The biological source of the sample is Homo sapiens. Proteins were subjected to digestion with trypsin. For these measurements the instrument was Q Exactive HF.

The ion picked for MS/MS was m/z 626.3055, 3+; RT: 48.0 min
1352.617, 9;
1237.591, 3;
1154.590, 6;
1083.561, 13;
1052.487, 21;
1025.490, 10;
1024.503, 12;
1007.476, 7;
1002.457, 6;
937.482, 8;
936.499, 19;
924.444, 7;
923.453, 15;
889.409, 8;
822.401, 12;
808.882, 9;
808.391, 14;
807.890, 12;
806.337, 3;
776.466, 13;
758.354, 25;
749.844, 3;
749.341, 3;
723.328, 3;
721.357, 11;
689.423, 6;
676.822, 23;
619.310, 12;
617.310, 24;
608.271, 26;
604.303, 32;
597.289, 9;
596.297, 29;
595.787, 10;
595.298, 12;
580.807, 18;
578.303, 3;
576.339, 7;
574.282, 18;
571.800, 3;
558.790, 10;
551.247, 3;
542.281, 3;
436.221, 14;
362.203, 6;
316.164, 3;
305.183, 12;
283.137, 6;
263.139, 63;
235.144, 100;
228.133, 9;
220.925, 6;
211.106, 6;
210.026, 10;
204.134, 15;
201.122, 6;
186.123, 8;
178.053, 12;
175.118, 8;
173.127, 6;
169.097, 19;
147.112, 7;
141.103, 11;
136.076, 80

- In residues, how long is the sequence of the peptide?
  A total of 17 residues.

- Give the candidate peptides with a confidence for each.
  VYVYN[Deamidated]GKETTLGDMTGK (confidence 0.99)

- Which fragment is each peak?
  136.076 is imm Y, 147.112 is y1, 186.123 is y2-H2O, 204.134 is y2, 235.144 is a2, 263.139 is b2, 305.183 is y3, 362.203 is b3, 436.221 is y4, 551.247 is y5, 608.271 is y6, 619.310 is y12^2, 676.822 is y13^2, 721.357 is y7, 749.341 is y14-H2O^2, 749.844 is y14-NH3^2, 758.354 is y14^2, 807.890 is y15^2, 808.391 is b7-NH3, 822.401 is y8, 889.409 is y16^2, 923.453 is y9, 1052.487 is y10, 1237.591 is y12, 1352.617 is y13

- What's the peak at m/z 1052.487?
  The ion observed at m/z 1052.487 is y10. It represents the last 10 residues (ETTLGDMTGK), charge 1+.

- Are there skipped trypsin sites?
  Missed after K7; count 1.

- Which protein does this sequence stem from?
  Phosphatidylinositol-glycan-specific phospholipase D (GPLD1, P80108), residues 758 to 774.

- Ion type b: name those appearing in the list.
  b2 and b3.